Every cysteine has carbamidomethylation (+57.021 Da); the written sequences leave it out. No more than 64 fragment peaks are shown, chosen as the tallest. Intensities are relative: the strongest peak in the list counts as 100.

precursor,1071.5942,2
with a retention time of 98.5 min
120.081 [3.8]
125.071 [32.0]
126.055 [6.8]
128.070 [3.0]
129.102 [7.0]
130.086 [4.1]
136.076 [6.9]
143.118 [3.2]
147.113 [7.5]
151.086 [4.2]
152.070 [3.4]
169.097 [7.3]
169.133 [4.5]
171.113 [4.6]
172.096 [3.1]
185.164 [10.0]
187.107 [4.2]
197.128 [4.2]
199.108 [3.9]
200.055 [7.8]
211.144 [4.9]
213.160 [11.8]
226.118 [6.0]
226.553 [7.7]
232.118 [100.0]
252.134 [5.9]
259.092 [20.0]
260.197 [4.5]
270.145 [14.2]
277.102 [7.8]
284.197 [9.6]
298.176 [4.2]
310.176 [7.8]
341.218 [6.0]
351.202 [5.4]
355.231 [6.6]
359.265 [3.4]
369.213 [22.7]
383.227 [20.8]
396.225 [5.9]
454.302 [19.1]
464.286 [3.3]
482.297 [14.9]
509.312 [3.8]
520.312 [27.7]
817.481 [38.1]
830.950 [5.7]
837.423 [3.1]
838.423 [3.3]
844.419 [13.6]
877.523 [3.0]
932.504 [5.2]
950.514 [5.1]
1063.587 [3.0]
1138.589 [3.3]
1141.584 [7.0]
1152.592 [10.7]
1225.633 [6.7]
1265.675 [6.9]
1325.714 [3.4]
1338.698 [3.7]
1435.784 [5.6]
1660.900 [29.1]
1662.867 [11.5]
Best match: VPTALPQGLLGYDPSLPLYK, probability 0.99
Modified residues: none
Calculated monoisotopic mass: 2141.1772 Da
Mass error: -1.6 ppm
Explained intensity: 48%
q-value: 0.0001
Residues whose order the peaks leave open: V1-P2, P6-Q7, G8-L9, G11-Y12, P14-L16, P17-L18
Annotation: 129.10 (y1-18), 130.09 (y1-17), 136.08 (imm. Y), 147.11 (y1), 169.13 (a2), 197.13 (b2), 252.13 (internal PTA-18), 270.15 (internal PTA), 284.20 (internal GLL), 298.18 (b3), 310.18 (y2), 341.22 (a4), 351.20 (b4-18), 369.21 (b4), 383.23 (internal PTAL), 396.23 (internal LPQG), 454.30 (a5), 464.29 (b5-18), 482.30 (b5), 520.31 (y4), 817.48 (y7), 830.95 (y15^2+), 932.50 (y8), 1152.59 (y10), 1265.68 (y11), 1325.71 (b13), 1435.78 (y13), 1660.90 (y15)

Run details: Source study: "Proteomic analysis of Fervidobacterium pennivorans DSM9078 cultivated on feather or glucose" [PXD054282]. Derived from Fervidobacterium pennivorans DSM 9078. Sample conditions: strain: DSM 9078; genome: CP003260. enzyme=trypsin. Note that the instrument was Orbitrap Exploris 480.